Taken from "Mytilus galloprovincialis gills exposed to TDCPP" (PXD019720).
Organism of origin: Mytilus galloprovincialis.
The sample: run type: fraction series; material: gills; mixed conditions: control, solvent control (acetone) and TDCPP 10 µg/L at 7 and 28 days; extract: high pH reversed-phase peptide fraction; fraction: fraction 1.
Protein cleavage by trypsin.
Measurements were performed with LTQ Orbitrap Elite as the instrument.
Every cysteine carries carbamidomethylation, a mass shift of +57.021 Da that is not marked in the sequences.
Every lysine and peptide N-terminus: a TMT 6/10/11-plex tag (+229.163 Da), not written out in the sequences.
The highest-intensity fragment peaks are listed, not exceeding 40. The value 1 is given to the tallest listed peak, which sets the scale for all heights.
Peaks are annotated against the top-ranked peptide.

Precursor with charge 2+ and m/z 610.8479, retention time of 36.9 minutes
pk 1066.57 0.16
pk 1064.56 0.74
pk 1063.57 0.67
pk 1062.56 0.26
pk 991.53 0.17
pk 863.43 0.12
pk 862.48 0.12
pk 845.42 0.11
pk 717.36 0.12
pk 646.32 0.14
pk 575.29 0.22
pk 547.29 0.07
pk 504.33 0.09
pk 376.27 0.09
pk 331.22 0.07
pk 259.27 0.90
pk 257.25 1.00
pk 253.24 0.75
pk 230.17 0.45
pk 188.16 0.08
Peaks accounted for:
m/z 376.27: y(1)
m/z 504.33: y(2)
m/z 862.48: y(6)
m/z 575.29: b(3)
m/z 646.32: b(4)
m/z 717.36: b(5)
m/z 845.42: b(6)
m/z 331.22: a(1)
m/z 547.29: a(3)
m/z 230.17: cleaved tag
Shortlist:
1) ESEAAQK | 95%
Molecular formula: C46[13C]8H91N11[15N]2O18
Calculated mass: 1219.6814 Da
Precursor mass error: -0.1 ppm
Explained intensity: 24%
Bonds covered: 5 of 6
From protein: ShKT domain-containing protein (MGAL_10B087934, A0A8B6BK78)
Position in protein: 323-329